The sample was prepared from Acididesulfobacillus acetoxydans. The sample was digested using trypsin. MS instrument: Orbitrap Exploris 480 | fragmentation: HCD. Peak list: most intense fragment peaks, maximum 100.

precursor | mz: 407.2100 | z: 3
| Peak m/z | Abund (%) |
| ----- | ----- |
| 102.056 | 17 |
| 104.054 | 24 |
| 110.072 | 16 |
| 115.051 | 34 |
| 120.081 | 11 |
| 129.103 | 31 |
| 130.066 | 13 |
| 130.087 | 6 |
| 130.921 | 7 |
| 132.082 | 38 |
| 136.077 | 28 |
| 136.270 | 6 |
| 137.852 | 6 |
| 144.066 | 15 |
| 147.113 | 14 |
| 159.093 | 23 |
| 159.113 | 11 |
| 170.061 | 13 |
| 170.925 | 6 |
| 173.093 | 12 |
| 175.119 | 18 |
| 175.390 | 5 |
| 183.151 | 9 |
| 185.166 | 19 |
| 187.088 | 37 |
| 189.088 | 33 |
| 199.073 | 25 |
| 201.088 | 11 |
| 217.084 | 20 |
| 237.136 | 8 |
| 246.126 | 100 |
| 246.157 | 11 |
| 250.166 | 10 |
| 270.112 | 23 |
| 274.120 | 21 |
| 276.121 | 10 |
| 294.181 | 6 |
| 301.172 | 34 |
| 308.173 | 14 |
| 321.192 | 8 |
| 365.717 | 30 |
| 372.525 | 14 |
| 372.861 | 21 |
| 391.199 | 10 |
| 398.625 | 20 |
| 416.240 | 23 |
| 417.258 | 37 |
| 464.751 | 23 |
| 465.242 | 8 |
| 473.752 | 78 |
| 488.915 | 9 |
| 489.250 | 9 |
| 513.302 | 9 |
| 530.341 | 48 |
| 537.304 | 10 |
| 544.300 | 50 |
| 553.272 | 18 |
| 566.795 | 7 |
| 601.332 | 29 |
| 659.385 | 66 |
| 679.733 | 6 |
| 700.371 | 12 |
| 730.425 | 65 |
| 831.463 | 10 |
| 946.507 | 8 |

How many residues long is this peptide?
It has 10 residues.

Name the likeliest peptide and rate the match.
SWDTAEINRK
ID confidence: 0.99

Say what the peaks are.
147.11 (y1 +K) | 417.26 (y3 +NR) | 530.34 (y4 +I) | 659.39 (y5 +E) | 730.43 (y6 +A) | 365.72 (y6^2) | 831.46 (y7 +T) | 416.24 (y7^2) | 946.51 (y8 +D) | 473.75 (y8^2) | 566.80 (y9^2 +W) | 274.12 (b2 +SW) | 129.10 (y1-H2O) | 130.09 (y1-NH3) | 321.19 (y5-H2O^2) | 464.75 (y8-H2O^2) | 465.24 (y8-NH3^2) | 246.13 (a2) | 173.09 (int(TA)) | 189.09 (int(DT-CO)) | 199.07 (int(DT-H2O)) | 201.09 (int(AE)) | 217.08 (int(DT)) | 102.06 (immonium E) | 159.09 (immonium W)

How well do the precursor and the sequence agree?
The error is +7.3 ppm, given a calculated m/z of 407.2070.

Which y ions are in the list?
y1, y3, y4, y5, y6, y7, y8 and y9.